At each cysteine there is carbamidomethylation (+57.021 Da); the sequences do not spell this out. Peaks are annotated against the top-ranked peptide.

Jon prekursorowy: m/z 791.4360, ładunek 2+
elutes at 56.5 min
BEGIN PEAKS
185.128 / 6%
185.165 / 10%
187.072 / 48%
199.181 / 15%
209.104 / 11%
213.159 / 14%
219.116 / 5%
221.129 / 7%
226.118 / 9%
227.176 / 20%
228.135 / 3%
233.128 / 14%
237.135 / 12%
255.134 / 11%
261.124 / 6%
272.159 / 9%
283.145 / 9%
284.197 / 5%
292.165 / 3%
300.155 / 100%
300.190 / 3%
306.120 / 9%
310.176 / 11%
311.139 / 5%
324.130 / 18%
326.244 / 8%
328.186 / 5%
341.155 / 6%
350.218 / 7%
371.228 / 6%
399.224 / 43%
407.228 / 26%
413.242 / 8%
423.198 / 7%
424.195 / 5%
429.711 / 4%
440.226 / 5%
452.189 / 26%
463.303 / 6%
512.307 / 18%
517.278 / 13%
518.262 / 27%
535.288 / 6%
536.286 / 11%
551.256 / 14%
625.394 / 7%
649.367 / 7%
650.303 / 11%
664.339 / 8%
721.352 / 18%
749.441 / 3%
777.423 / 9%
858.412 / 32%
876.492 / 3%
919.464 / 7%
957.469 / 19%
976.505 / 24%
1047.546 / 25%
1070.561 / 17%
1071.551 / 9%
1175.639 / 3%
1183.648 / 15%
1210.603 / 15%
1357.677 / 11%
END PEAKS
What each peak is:
mz,ion
310.176,y2
407.228,y3
535.288,y4
721.352,y6
858.412,y7
429.711,y7(2+)
1070.561,y9
1183.648,y10
187.072,b2
300.155,b3
399.224,b4
512.307,b5
625.394,b6
1175.639,b11
292.165,y2-H2O
517.278,y4-H2O
518.262,y4-NH3
272.159,a3
371.228,a4
185.128,int AL
185.165,int LV-CO
199.181,int LL-CO
209.104,int HA
213.159,int LV
226.118,int QP
227.176,int LL
233.128,int PY-CO
237.135,int VH
261.124,int PY
284.197,int ALV
324.130,int HAD
326.244,int LVL
350.218,int LVH
423.198,int VHAD
452.189,int HADQ
463.303,int LLVH
Interpretation: DALVLLVHADQPYK - confident
Mods: none
Molecular formula: C73H116N18O21
Theoretical neutral mass: 1580.8562 Da
Explained intensity: 70%
Cleavages seen: 10 of 13
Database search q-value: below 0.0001
Source protein: Calpain (LMXM_21_0120, E9AUX8)
Protein's organism: Leishmania mexicana
Neutral mass: 1580.857 Da

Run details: Sample origin: Leishmania mexicana MHOM/GT/2001/U1103. The sample: strain: MHOM/GT/2001/U1103 Cas9 T7; material: flagellar skeletons (axonemes) of promastigotes; genotype: parental (Cas9 T7); extract: detergent- and salt-insoluble flagellar skeleton fraction. Digested with trypsin. Spectra from Q Exactive, fragmentation method HCD.